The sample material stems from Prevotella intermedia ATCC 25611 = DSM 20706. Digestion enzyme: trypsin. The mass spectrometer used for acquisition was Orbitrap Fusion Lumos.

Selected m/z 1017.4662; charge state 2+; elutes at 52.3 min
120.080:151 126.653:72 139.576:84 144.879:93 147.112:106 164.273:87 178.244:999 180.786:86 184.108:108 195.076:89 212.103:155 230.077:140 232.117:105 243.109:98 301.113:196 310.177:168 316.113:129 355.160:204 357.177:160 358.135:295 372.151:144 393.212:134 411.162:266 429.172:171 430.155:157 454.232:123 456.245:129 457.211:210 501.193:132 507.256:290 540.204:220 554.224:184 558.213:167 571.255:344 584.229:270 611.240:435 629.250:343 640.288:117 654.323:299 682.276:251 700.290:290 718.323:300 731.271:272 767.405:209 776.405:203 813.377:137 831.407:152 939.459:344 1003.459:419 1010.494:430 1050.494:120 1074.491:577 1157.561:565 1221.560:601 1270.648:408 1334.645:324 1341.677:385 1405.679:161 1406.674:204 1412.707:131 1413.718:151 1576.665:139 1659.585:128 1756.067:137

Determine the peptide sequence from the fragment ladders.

From precursor m/z 1017.4662 and charge 2+, the neutral mass comes to 2032.918 Da.

The y series goes from the C-terminus, and its starting value is water plus a proton (19.018):
y1 147.112: +128.094 = K
y2 310.177: +163.065 = Y
y3 457.211: +147.034 = M(+15.99)
y4 571.255: +114.044 = N
y5 718.323: +147.068 = F
y6 831.407: +113.084 = L/I
y8 1003.459: +172.052 = a mass that would fit D + G
y9 1074.491: +71.032 = A
y10 1221.560: +147.069 = F
y11 1334.645: +113.085 = L/I
y12 1405.679: +71.034 = A
Last y -> MH+ (whole peptide): 628.25 = residues not identified by this step

From a start of one proton (1.007), the b ions read from the N-terminal end:
b(n) 429.172: +428.165 = residues not identified by this step
b(n) 558.213: +129.041 = E
b(n) 629.250: +71.037 = A
b(n) 700.290: +71.040 = A
b(n) 813.377: +113.087 = L/I

That gives [428.165 Da]EAALFA[172.052 Da]LFNM(+15.99)YK; these steps do not settle the rest. Any L could be I.

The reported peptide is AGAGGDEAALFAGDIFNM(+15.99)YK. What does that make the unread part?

- AGAGGD: calculated 428.166, observed 428.165
- GD: calculated 172.048, observed 172.052
Whole peptide: calculated 2032.920 Da, measured 2032.918.

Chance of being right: 99%
Peaks accounted for: 120.080 (immonium F), 147.112 (y1), 230.077 (int(GGD)), 243.109 (int(GAGG)), 301.113 (int(AGGD)), 310.177 (y2), 316.113 (int(DEA)), 357.177 (int(AGDI)), 393.212 (y3-CH4SO), 411.162 (b6-H2O), 429.172 (b6), 457.211 (y3), 507.256 (y4-CH4SO), 540.204 (b7-H2O), 554.224 (y4-NH3), 558.213 (b7), 571.255 (y4), 611.240 (b8-H2O), 629.250 (b8), 654.323 (y5-CH4SO), 682.276 (b9-H2O), 700.290 (b9), 718.323 (y5), 767.405 (y6-CH4SO), 813.377 (b10), 831.407 (y6), 939.459 (y8-CH4SO), 1003.459 (y8), 1010.494 (y9-CH4SO), 1074.491 (y9), 1157.561 (y10-CH4SO), 1221.560 (y10), 1270.648 (y11-CH4SO), 1334.645 (y11), 1341.677 (y12-CH4SO), 1405.679 (y12), 1406.674 (y12 M+1)